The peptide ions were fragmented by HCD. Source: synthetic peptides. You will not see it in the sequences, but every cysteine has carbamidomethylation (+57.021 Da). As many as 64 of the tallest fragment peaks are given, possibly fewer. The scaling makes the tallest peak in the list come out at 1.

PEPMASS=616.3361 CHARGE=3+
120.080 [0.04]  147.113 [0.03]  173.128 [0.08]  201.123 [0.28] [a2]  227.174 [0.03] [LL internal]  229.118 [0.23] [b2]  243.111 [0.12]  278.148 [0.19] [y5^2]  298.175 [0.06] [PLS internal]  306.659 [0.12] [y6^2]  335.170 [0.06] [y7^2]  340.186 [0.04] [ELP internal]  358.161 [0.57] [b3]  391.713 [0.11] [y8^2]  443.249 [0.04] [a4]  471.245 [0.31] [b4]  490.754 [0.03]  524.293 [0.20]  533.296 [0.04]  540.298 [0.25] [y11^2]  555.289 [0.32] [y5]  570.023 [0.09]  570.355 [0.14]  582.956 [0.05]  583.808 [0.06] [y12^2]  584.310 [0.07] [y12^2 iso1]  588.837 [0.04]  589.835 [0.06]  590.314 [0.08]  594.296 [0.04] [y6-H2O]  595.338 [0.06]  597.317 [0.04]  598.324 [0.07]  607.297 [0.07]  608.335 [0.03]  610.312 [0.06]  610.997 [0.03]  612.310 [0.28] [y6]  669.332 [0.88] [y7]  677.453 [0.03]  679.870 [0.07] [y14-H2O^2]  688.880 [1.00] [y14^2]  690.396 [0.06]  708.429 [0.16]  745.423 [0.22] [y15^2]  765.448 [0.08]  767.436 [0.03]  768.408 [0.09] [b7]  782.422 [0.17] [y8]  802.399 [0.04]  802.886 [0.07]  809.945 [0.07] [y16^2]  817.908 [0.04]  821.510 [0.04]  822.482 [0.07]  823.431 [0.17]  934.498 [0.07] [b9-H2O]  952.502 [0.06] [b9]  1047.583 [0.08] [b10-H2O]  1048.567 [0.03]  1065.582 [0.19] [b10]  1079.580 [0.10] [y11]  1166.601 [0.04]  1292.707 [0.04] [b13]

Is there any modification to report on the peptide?
Nope.

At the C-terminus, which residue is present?
It is arginine (R).

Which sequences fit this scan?
DLELPLSPSLLGGPGPER
Match confidence: almost certain
Also possible: nothing close